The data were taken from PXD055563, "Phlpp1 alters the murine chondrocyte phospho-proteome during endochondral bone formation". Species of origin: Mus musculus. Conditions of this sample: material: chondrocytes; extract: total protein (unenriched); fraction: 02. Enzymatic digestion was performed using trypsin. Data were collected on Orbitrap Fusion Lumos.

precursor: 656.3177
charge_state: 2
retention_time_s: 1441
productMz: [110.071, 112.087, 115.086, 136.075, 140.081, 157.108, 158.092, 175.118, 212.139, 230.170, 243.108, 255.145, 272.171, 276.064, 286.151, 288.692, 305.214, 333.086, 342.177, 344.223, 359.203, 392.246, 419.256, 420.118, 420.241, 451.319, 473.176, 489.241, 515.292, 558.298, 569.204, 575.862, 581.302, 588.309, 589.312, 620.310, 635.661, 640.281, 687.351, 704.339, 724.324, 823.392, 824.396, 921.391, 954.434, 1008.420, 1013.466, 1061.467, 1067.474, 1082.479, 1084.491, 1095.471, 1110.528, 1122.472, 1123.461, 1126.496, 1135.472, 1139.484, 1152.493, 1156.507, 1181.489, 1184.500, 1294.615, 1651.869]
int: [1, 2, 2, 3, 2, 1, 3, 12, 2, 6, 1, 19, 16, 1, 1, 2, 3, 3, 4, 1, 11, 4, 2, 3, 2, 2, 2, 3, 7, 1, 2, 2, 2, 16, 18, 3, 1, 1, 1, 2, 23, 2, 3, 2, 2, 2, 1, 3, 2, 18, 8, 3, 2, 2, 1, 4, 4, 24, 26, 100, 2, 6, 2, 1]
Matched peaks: none
Top hit: unassigned